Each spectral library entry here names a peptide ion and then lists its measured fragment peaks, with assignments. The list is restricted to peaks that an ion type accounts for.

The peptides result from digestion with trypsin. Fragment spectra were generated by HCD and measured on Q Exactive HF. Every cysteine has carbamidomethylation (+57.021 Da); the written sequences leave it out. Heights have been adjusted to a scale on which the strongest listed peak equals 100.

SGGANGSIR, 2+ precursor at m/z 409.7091
101.071 <20> "int GA-CO"
117.066 <50> "a2"
129.066 <19> "int GA"
145.061 <58> "b2"
158.092 <8> "y1-NH3"
174.087 <5> "a3"
175.119 <49> "y1"
184.072 <12> "b3-H2O"
186.087 <6> "int AN"
202.082 <95> "b3"
245.124 <17> "a4"
255.109 <7> "b4-H2O"
271.176 <5> "y2-NH3"
273.118 <9> "b4"
288.203 <14> "y2"
375.234 <17> "y3"
414.245 <5> "y4-H2O"
432.256 <84> "y4"
529.272 <29> "y5-NH3"
546.299 <100> "y5"
600.308 <6> "y6-NH3"
617.338 <30> "y6"
657.330 <7> "y7-NH3"
674.358 <57> "y7"
714.353 <6> "y8-NH3"
731.379 <23> "y8"
How sure: 99%